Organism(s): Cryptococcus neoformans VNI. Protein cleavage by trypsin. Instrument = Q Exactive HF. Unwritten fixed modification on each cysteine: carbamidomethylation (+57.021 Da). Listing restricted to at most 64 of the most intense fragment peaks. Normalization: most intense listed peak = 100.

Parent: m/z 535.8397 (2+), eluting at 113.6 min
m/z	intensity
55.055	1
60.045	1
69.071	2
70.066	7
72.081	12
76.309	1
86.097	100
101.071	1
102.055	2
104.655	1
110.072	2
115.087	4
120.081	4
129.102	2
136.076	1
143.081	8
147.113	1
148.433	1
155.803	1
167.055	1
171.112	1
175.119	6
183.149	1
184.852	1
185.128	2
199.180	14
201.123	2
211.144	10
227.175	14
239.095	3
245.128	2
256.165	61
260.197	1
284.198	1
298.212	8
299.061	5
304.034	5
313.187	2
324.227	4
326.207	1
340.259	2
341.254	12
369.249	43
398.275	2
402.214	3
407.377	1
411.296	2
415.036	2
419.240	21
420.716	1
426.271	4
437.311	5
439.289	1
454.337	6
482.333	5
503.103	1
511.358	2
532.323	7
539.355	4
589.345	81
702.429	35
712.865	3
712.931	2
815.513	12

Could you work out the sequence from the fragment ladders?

At charge 2+, a precursor m/z of 535.8397 gives a neutral mass of 1069.665 Da.

Series: y; read from: C-terminus; start: water plus a proton (19.018):
y1 175.119: +156.101 = R
y3 419.240: +244.121 = perhaps F + P, or L/I + M (order unknown)
y4 532.323: +113.083 = L/I
y5 589.345: +57.022 = G
y6 702.429: +113.084 = L/I
y7 815.513: +113.084 = L/I
MH+ exceeds the last y ion by 255.16, corresponding to perhaps R + V (order unknown)

b ions, from the N-terminus, starting at a proton (1.007):
b2 143.081: +142.074 = possibly A + A
b3 256.165: +113.084 = L/I
b4 369.249: +113.084 = L/I
b5 482.333: +113.084 = L/I
b6 539.355: +57.022 = G

From these steps alone: [142.074 Da]LLLGL[244.121 Da]R. Any L could be I.

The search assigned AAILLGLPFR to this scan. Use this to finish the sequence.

- AA: calculated 142.074, observed 142.074
- PF: calculated 244.121, observed 244.121
Peptide mass: 1069.665 Da (calculated).

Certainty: very high, 99%
Identified fragments: immonium P at 70.066 | immonium L/I at 86.097 | a2 at 115.087 | immonium F at 120.081 | b2 at 143.081 | internal LG at 171.112 | y1 at 175.119 | internal LP-CO at 183.149 | internal AI at 185.128 | internal IL-CO at 199.180 | internal LP at 211.144 | internal IL at 227.175 | internal PF at 245.128 | b3 at 256.165 | internal LLG at 284.198 | internal AIL at 298.212 | internal ILL at 340.259 | a4 at 341.254 | b4 at 369.249 | y3-NH3 at 402.214 | internal AILL at 411.296 | y3 at 419.240 | a5 at 454.337 | b5 at 482.333 | a6 at 511.358 | y4 at 532.323 | b6 at 539.355 | y5 at 589.345 | y6 at 702.429 | y7 at 815.513